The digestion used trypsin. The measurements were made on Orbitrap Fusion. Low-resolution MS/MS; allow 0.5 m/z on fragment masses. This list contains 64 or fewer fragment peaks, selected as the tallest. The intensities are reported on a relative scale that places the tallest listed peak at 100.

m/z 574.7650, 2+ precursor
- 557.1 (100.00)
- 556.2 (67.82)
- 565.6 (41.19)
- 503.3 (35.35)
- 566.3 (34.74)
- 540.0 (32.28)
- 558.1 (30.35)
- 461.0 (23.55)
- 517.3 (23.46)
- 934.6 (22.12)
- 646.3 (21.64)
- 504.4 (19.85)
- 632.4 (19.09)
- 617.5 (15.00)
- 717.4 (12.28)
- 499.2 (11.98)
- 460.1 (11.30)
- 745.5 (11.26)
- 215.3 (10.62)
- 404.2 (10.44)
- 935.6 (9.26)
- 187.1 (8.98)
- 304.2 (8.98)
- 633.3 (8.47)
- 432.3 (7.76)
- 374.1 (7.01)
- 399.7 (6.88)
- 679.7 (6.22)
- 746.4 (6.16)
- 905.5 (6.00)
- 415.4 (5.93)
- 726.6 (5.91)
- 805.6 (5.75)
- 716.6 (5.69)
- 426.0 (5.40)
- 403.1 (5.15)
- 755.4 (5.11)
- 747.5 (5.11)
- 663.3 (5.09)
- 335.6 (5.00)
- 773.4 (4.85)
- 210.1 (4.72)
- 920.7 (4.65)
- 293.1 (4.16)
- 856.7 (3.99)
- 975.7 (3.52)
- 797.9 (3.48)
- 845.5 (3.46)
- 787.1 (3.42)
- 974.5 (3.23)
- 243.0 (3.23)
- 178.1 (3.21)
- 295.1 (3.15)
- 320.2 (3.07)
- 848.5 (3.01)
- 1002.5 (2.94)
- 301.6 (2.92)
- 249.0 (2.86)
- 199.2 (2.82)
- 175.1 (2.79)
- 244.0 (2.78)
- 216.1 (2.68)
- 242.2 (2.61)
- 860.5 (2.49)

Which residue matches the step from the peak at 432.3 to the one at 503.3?
The gap amounts to 71.0; the matching residue is alanine (A) at residue mass 71.0.

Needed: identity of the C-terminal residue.
It is arginine (R).

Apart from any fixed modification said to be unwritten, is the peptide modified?
Yes. To be listed: cyclisation to pyroglutamate on the N-terminus.

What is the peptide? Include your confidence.
[-17.0265]-QYELEAQER [0.99]

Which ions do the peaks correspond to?
y1 +R (175.1) | y2 +E (304.2) | y3 +Q (432.3) | y4 +A (503.3) | y5 +E (632.4) | y6 +L (745.5) | b3 +[-17.0265]-QYE (404.2) | b4 +L (517.3) | b5 +E (646.3) | b6 +A (717.4) | b7 +Q (845.5) | b8 +E (974.5) | b4-H2O (499.2) | prec-H2O++ (565.6) | y5 13C (633.3) | y6 13C (746.4)

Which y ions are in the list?
y1, y2, y3, y4, y5 and y6.

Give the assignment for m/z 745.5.
The signal at m/z 745.5 is annotated y6: the last 6 residues (LEAQER), charge 1+.

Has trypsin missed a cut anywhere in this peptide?
Count: 0.